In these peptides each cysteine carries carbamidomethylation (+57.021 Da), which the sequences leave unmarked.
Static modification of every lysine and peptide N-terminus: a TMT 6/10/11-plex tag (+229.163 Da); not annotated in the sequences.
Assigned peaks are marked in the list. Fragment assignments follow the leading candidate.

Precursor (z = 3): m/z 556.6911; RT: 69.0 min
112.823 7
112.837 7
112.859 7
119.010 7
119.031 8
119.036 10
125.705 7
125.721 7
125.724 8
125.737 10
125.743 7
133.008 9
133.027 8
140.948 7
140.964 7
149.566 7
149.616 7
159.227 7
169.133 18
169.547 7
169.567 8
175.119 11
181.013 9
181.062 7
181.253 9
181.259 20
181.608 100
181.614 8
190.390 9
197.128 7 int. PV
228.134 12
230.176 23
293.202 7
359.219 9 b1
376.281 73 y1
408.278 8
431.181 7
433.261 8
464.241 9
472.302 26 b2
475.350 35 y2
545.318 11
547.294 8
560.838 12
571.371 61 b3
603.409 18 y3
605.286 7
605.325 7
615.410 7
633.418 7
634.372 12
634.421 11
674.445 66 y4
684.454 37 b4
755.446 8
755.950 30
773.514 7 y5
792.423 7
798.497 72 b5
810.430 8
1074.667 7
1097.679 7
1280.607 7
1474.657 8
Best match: ELVLNPVAQVK [secure]
Calculated mass: 1667.0387 Da | Precursor neutral mass: 1667.051 Da | Specificity: one end was not made by the enzyme | Order not shown by the fragments: none

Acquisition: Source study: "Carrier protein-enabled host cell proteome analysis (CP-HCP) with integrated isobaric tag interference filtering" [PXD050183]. Material from Escherichia coli was analysed. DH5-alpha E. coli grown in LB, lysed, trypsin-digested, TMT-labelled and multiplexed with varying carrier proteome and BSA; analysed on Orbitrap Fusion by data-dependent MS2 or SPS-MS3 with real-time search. The sample: strain: DH5-alpha; material: cell lysate digest; medium: LB broth. Digestion: trypsin. Instrument: Orbitrap Fusion, HCD.